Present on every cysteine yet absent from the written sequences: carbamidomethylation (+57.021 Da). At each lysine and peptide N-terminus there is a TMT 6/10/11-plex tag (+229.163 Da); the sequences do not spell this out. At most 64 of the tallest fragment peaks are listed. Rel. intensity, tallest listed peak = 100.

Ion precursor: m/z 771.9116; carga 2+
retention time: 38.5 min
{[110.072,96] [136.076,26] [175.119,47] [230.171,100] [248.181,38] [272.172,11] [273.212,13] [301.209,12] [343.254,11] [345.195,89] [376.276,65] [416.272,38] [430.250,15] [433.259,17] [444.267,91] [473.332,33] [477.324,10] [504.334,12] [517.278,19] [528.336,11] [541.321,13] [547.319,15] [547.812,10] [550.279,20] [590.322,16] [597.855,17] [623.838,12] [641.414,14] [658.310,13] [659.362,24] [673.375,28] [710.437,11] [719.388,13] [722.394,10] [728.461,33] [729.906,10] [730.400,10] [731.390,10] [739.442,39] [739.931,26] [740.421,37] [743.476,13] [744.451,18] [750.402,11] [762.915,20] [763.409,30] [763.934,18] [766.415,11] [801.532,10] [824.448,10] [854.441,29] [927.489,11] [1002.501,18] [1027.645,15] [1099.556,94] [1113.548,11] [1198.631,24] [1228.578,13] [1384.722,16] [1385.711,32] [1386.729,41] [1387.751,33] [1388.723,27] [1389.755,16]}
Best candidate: DVPPWENTSLR
Estimated probability: 99%
Mods: only the fixed ones
Precursor error: +2.9 ppm
Cleavages seen: 6 of 10
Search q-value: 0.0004
From protein: Cyclin-G-associated kinase (Gak, P97874)
Residues: 716-726
Protein's organism: Rattus norvegicus
Neutral mass: 1541.809 Da
Stretches of unproven order: P4-W5, N7-L10
Marked peaks:
ion	m/z
y1	175.119
cleaved tag	230.171
b1	345.195
a2	416.272
b2	444.267
b3	541.321
y9++	550.279
y5	590.322
precursor-H2O++	762.915
precursor-NH3++	763.409
b5	824.448
y8	1002.501
y9	1099.556
y10	1198.631

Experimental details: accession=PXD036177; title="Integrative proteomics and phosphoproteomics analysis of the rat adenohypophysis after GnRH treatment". Organism: Rattus norvegicus. The sample: material: adenohypophysis; multiplexed conditions: negative control and GnRH (gonadorelin) treated. The enzyme used for digestion was trypsin. Acquisition: HCD on Q Exactive HF.